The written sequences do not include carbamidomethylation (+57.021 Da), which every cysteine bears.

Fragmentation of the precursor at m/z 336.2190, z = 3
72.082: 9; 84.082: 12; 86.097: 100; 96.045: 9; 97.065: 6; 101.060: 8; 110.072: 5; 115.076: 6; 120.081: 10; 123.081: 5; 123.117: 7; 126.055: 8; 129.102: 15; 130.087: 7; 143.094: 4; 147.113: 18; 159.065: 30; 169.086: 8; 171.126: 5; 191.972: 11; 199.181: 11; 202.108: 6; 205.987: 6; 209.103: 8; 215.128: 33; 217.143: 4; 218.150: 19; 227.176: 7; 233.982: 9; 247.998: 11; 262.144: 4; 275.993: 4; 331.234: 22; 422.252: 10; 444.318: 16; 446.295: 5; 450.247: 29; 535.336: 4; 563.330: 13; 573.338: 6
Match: AHAGLIILAK - near certain
PTMs: none | Precursor mass error: +1.7 ppm | Matched intensity: 60% | Cleavages seen: 7 of 9 | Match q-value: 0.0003 | Source protein: Essential for maintenance of the cell wall protein 1 (EMW1, P42842) | Position in protein: 300-309 | Organism: Saccharomyces cerevisiae | Observed mass: 1005.635 Da | Order taken from the database: A1-H2, A3-G4
Fragment assignments:
72.082: 9 [?]; 84.082: 12 [immonium K-17]; 86.097: 100 [immonium L/I]; 96.045: 9 [?]; 97.065: 6 [?]; 101.060: 8 [?]; 110.072: 5 [immonium H]; 115.076: 6 [?]; 120.081: 10 [?]; 123.081: 5 [?]; 123.117: 7 [?]; 126.055: 8 [?]; 129.102: 15 [y_1-18]; 130.087: 7 [y_1-17]; 143.094: 4 [?]; 147.113: 18 [y_1]; 159.065: 30 [?]; 169.086: 8 [b_4^2+]; 171.126: 5 [?]; 191.972: 11 [?]; 199.181: 11 [internal-LI-28]; 202.108: 6 [?]; 205.987: 6 [?]; 209.103: 8 [b_2]; 215.128: 33 [?]; 217.143: 4 [?]; 218.150: 19 [y_2]; 227.176: 7 [internal-LI]; 233.982: 9 [?]; 247.998: 11 [?]; 262.144: 4 [?]; 275.993: 4 [?]; 331.234: 22 [y_3]; 422.252: 10 [a_5]; 444.318: 16 [y_4]; 446.295: 5 [?]; 450.247: 29 [b_5]; 535.336: 4 [a_6]; 563.330: 13 [b_6]; 573.338: 6 [?]

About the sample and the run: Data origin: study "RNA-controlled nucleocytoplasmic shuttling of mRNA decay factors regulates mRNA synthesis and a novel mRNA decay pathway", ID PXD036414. The biological source of the sample is Saccharomyces cerevisiae. Experimental condition: treatment: anti-FLAG pull-down (bait Xrn1-FLAG); extract: SDS-PAGE in-gel tryptic digest. The protease here was trypsin. Fragmentation was carried out by HCD, with Q Exactive as the instrument.